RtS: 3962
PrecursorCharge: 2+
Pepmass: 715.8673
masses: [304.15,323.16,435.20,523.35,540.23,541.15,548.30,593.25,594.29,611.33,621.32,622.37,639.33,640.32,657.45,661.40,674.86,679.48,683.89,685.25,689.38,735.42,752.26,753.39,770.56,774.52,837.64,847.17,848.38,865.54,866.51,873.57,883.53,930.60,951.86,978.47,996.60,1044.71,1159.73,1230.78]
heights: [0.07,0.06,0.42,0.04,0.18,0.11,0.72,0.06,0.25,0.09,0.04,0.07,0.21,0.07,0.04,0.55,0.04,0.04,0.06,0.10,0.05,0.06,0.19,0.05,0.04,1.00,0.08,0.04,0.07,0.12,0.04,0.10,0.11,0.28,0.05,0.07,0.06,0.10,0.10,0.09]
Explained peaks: y2 = 304.15, y3 = 435.20, b6-H2O = 540.23, y4 = 548.30, b7-H2O = 639.33, b7 = 657.45, y5 = 661.40, b8 = 770.56, y6 = 774.52, b9-H2O = 865.54, y7 = 873.57, b9 = 883.53, y8 = 930.60, b10-H2O = 978.47, b10 = 996.60, y9 = 1044.71, y10 = 1159.73, y11 = 1230.78
Ranked matches: {"EAAS[Formyl]NGVLLLMER": "moderate, 80%", "[Formyl]-EAASNGVLLLMER": "very weak, 5%"}
The fragments leave the site open.
Observed mass: 1429.720 Da

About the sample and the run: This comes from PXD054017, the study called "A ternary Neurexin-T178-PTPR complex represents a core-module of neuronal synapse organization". Organisms in this study: Mus musculus and Rattus norvegicus. Experimental condition: material: brain membrane fraction; treatment: affinity purification with anti-CBLN4; method: Orbitrap Elite, CID top10. The proteins underwent trypsin digestion. Fragmentation method: CID. Fragment masses are of low resolution, good to about 0.5 m/z.